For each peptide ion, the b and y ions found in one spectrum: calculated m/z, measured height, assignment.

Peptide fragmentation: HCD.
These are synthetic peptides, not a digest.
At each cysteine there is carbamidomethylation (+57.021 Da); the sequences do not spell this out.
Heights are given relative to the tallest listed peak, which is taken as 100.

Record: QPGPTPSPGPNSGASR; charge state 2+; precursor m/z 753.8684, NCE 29
175.119 (2) = y1+
226.119 (2) = b2+
262.151 (2) = y2+
283.140 (1) = b3+
333.188 (1) = y3+
390.210 (3) = y4+
421.709 (16) = y9++
465.225 (4) = y10++
477.242 (3) = y5+
481.241 (1) = b5+
513.752 (21) = y11++
564.276 (1) = y12++
591.284 (1) = y6+
612.802 (2) = y13++
641.313 (17) = y14++
665.325 (1) = b7+
688.337 (5) = y7+
689.839 (16) = y15++
745.359 (100) = y8+
842.411 (66) = y9+
929.444 (9) = y10+
1026.496 (72) = y11+
1127.544 (3) = y12+
1224.597 (4) = y13+
1281.618 (13) = y14+

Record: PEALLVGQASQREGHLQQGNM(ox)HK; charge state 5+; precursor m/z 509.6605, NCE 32
147.113 (32) = y1+
227.103 (23) = b2+
284.172 (6) = y2+
298.140 (66) = b3+
411.224 (79) = b4+
429.698 (4) = y7++
486.240 (10) = y8++
524.308 (70) = b5+
554.769 (6) = y9++
555.934 (7) = y14+++
579.613 (39) = y15+++
583.280 (15) = y10++
602.271 (11) = y5+
622.299 (17) = y16+++
641.306 (100) = y17+++
674.329 (17) = y18+++
730.330 (8) = y6+
833.397 (12) = y14++
858.389 (5) = y7+
868.916 (9) = y15++

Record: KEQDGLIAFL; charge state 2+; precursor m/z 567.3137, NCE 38
132.102 (36) = y1+
258.145 (9) = b2+
279.170 (67) = y2+
279.630 (2) = b5++
336.172 (1) = b6++
350.207 (1) = y3+
386.203 (13) = b3+
392.714 (1) = b7++
501.230 (17) = b4+
558.252 (15) = b5+
671.336 (100) = b6+
784.420 (51) = b7+
855.457 (35) = b8+
1002.525 (3) = b9+

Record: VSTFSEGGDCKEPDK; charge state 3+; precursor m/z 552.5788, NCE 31
147.113 (22) = y1+
187.108 (37) = b2+
262.140 (5) = y2+
359.193 (44) = y3+
388.684 (13) = y6++
488.235 (10) = y4+
503.219 (21) = y9++
567.740 (18) = y10++
611.256 (87) = y11++
616.330 (6) = y5+
684.790 (56) = y12++
735.314 (89) = y13++
776.361 (10) = y6+
778.830 (100) = y14++
948.409 (6) = y8+
1005.431 (27) = y9+
1134.473 (8) = y10+
1221.505 (19) = y11+

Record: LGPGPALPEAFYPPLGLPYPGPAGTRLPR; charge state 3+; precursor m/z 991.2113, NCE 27
171.113 (1) = b2+
175.119 (1) = y1+
268.166 (1) = b3+
272.172 (1) = y2+
325.187 (5) = b4+
385.256 (1) = y3+
422.240 (1) = b5+
434.262 (1) = y8++
462.772 (1) = y9++
493.277 (14) = b6+
511.299 (3) = y10++
606.361 (26) = b7+
641.357 (5) = y12++
697.899 (1) = y13++
703.414 (1) = b8+
726.410 (1) = y14++
831.478 (1) = y16++
832.456 (1) = b9+
880.004 (12) = y17++
903.493 (1) = b10+
961.536 (4) = y18++
1021.590 (1) = y10+
1035.070 (5) = y19++
1050.562 (1) = b11+
1070.589 (5) = y20++
1135.110 (2) = y21++
1183.636 (100) = y22++
1213.625 (1) = b12+
1240.178 (9) = y23++
1275.697 (2) = y24++
1281.706 (1) = y12+
1324.223 (10) = y25++
1352.734 (5) = y26++
1401.260 (1) = y27++
1429.771 (1) = y28++

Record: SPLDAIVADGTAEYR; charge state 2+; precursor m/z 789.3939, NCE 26
175.119 (2) = y1+
185.092 (10) = b2+
298.176 (9) = b3+
338.182 (7) = y2+
413.203 (25) = b4+
467.225 (4) = y3+
484.240 (44) = b5+
538.262 (5) = y4+
583.296 (4) = y11++
597.324 (40) = b6+
639.310 (3) = y5+
696.331 (21) = y6+
745.878 (4) = y14++
767.430 (7) = b8+
811.358 (26) = y7+
882.395 (72) = y8+
981.464 (100) = y9+
1094.548 (38) = y10+
1165.585 (17) = y11+
1240.606 (2) = b13+
1280.612 (24) = y12+
1393.696 (6) = y13+

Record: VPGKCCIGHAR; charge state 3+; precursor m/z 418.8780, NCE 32
175.119 (49) = y1+
192.111 (6) = y3++
246.156 (25) = y2+
383.215 (18) = y3+
437.195 (21) = y7++
440.236 (87) = y4+
501.242 (30) = y8++
529.753 (85) = y9++
553.320 (28) = y5+
578.279 (100) = y10++
713.351 (32) = y6+
873.382 (63) = y7+
1058.498 (8) = y9+

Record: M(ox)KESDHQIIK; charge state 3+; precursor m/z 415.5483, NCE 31
147.113 (81) = y1+
260.197 (28) = y2+
276.138 (9) = b2+
319.703 (18) = y5++
372.653 (6) = b6++
373.281 (9) = y3+
405.180 (4) = b3+
420.732 (17) = y7++
436.682 (100) = b7++
485.254 (19) = y8++
493.224 (31) = b8++
501.340 (16) = y4+
549.301 (12) = y9++
549.766 (6) = b9++
607.239 (14) = b5+
744.298 (13) = b6+

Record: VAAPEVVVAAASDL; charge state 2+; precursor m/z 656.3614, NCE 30
132.102 (94) = y1+
171.113 (41) = b2+
242.150 (100) = b3+
247.129 (91) = y2+
334.161 (26) = y3+
405.198 (19) = y4+
468.245 (31) = b5+
476.235 (21) = y5+
547.272 (30) = y6+
567.314 (53) = b6+
646.341 (22) = y7+
666.382 (99) = b7+
765.451 (29) = b8+
836.488 (20) = b9+

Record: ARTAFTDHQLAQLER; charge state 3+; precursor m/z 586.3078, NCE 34
175.119 (41) = y1+
273.156 (4) = y4++
304.162 (6) = y2+
400.230 (7) = b4+
417.246 (6) = y3+
450.720 (37) = b8++
497.775 (10) = y8++
514.749 (52) = b9++
545.304 (16) = y4+
547.299 (5) = b5+
571.291 (15) = b10++
606.810 (10) = b11++
616.341 (63) = y5+
648.346 (7) = b6+
670.839 (8) = b12++
679.347 (7) = y11++
729.425 (73) = y6+
763.373 (100) = b7+
765.389 (7) = y13++
857.484 (43) = y7+
900.432 (25) = b8+
1028.491 (3) = b9+

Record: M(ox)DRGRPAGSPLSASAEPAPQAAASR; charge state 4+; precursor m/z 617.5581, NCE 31
175.119 (4) = y1+
262.151 (3) = y2+
333.188 (4) = y3+
350.690 (83) = y7++
386.209 (5) = y8++
404.225 (7) = y4+
434.735 (22) = y9++
472.722 (4) = b9++
475.262 (21) = y5+
566.274 (2) = b17+++
577.790 (26) = b11++
578.291 (11) = y12++
603.321 (11) = y6+
621.306 (17) = b12++
622.304 (4) = b19+++
656.825 (24) = b13++
657.326 (18) = y14++
700.374 (98) = y7+
735.860 (44) = b15++
771.411 (9) = y8+
800.381 (100) = b16++
800.383 (100) = b7+
868.464 (78) = y9+
884.426 (27) = b18++
997.506 (6) = y10+

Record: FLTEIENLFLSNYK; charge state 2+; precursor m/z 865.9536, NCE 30
147.113 (24) = y1+
261.160 (60) = b2+
310.176 (19) = y2+
362.207 (39) = b3+
424.219 (18) = y3+
491.250 (38) = b4+
511.251 (70) = y4+
624.335 (51) = y5+
771.404 (62) = y6+
884.488 (33) = y7+
998.531 (51) = y8+
1127.573 (100) = y9+
1240.657 (71) = y10+
1369.700 (27) = y11+
1470.747 (62) = y12+

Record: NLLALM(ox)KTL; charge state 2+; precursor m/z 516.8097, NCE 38
132.102 (12) = y1+
228.134 (100) = b2+
233.150 (12) = y2+
311.186 (2) = y5++
341.218 (59) = b3+
346.704 (1) = y6++
361.245 (56) = y3+
412.255 (8) = b4+
508.280 (24) = y4+
621.364 (13) = y5+
692.401 (17) = y6+
805.485 (9) = y7+

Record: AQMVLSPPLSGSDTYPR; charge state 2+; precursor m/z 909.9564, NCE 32
175.119 (2) = y1+
200.103 (44) = b2+
272.172 (7) = y2+
331.143 (35) = b3+
430.212 (12) = b4+
435.235 (2) = y3+
536.283 (20) = y4+
543.296 (2) = b5+
546.770 (4) = y10++
595.296 (33) = y11++
630.328 (3) = b6+
738.342 (1) = y6+
795.363 (5) = y7+
882.395 (8) = y8+
995.479 (5) = y9+
1092.532 (15) = y10+
1189.585 (100) = y11+
1276.617 (48) = y12+
1389.701 (28) = y13+
1488.769 (6) = y14+
1619.810 (2) = y15+